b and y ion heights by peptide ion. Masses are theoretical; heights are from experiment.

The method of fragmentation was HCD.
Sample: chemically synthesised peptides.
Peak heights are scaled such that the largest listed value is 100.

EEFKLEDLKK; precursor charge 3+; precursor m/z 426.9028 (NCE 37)
[147.113,99] y1
[194.650,81] y3++
[252.163,9] y4++
[259.092,9] b2
[275.208,100] y2
[373.226,6] y6++
[388.292,55] y3
[437.274,26] y7++
[503.319,52] y4
[510.808,12] y8++
[632.361,44] y5
[647.340,5] b5
[745.445,75] y6
[873.540,13] y7

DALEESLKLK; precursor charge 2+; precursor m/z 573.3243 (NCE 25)
[147.113,15] y1
[187.071,42] b2
[260.197,17] y2
[300.155,36] b3
[388.292,10] y3
[423.750,7] y7++
[429.198,15] b4
[443.729,1] b8++
[480.292,100] y8++
[501.376,7] y4
[515.811,34] y9++
[558.241,6] b5
[588.408,29] y5
[645.273,4] b6
[717.451,58] y6
[758.357,3] b7
[846.493,94] y7
[886.452,3] b8
[959.577,26] y8
[999.536,14] b9

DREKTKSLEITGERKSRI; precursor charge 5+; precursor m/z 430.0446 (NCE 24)
[132.102,2] y1
[220.482,1] y5+++
[272.135,1] b2
[282.503,1] y7+++
[316.186,8] y8+++
[320.182,1] b8+++
[330.219,1] y5++
[363.196,8] b9+++
[379.711,1] b6++
[394.741,1] y6++
[400.891,2] b10+++
[401.178,1] b3
[423.251,46] y7++
[434.574,2] b11+++
[473.775,100] y8++
[479.769,4] b8++
[530.317,28] y9++
[539.981,2] y14+++
[544.291,61] b9++
[594.838,5] y10++
[600.833,13] b10++
[651.380,1] y11++
[694.896,1] y12++

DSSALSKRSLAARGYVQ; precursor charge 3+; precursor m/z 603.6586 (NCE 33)
[147.076,76] y1
[203.066,31] b2
[246.145,7] y2
[290.098,9] b3
[361.135,9] b4
[423.227,2] b8++
[466.230,1] y4
[466.743,1] b9++
[474.219,2] b5
[523.285,2] b10++
[560.815,9] y10++
[622.331,2] y5
[624.862,17] y11++
[668.378,99] y12++
[672.373,2] b13++
[693.368,6] y6
[724.920,98] y13++
[760.439,81] y14++
[764.405,10] y7
[782.416,9] b15++
[803.955,100] y15++
[831.950,12] b16++
[847.471,8] y16++
[877.489,2] y8
[964.521,5] y9